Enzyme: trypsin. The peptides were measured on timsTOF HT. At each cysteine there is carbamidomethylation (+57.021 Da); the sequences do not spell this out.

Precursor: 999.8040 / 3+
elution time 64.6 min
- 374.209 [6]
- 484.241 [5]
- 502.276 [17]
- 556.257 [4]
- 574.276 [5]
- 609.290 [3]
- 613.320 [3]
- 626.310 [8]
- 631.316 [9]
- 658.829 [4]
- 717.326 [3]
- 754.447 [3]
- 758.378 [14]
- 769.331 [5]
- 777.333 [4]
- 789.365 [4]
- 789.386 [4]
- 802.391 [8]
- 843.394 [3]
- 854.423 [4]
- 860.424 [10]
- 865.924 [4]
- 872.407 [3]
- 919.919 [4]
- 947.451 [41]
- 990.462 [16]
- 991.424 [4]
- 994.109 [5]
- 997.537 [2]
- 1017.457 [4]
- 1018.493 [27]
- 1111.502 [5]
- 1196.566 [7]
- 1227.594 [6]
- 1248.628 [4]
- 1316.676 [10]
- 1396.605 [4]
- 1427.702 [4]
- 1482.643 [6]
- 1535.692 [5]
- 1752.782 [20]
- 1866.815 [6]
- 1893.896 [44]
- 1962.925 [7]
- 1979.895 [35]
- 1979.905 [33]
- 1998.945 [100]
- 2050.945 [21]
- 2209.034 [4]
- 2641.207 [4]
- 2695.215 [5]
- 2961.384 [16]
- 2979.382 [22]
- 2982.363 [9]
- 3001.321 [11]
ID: QIDPATYEADYQSAQANLASTQEQAQR
Estimated confidence: 99%
Modifications: none
Molecular formula: C125H193N37O49
Mass error: +5.1 ppm
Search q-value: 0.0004
Peptide ends: one end was not made by the enzyme
Labelled peaks: y3 = 374.209 | y4 = 502.276 | b6-NH3 = 609.290 | b6 = 626.310 | y5 = 631.316 | y12²⁺ = 658.829 | y14²⁺ = 758.378 | b7 = 789.386 | y7-NH3 = 843.394 | y7 = 860.424 | y16²⁺ = 865.924 | y8 = 947.451 | precursor-NH3³⁺ = 994.109 | y9 = 1018.493 | y11-H2O = 1227.594 | y12 = 1316.676 | y13-NH3 = 1427.702 | b13 = 1482.643 | b14-H2O = 1535.692 | b16 = 1752.782 | b17 = 1866.815 | y17 = 1893.896 | b18 = 1979.895 | b19 = 2050.945 | y20 = 2209.034 | y24 = 2641.207 | b25 = 2695.215